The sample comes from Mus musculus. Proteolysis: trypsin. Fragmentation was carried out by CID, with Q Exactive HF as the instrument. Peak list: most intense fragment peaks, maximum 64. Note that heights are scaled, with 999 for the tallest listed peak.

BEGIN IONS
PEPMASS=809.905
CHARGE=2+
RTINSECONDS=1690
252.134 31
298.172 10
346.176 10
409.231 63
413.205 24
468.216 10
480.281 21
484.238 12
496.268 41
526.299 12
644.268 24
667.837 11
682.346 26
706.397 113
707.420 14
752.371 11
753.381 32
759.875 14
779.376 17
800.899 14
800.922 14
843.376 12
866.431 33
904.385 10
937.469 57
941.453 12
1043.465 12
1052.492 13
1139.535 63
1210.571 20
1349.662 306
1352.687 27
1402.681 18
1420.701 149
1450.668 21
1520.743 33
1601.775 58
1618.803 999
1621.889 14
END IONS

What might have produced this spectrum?
PTAPLSDAC[Carbamidomethyl]PLSPHR, probability 0.99

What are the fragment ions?
252.134 b3-H2O, 409.231 y3, 413.205 int. PLSD, 480.281 b5, 484.238 int. PLSDA, 496.268 y4, 644.268 int. PLSDAC[Carbamidomethyl], 682.346 b7, 706.397 y6, 752.371 y14-H2O++, 753.381 b8, 800.899 prec-H2O++, 866.431 y7, 937.469 y8, 1052.492 y9, 1139.535 y10, 1210.571 b12, 1349.662 y12, 1402.681 y13-H2O, 1420.701 y13, 1618.803 prec

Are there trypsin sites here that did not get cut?
Zero.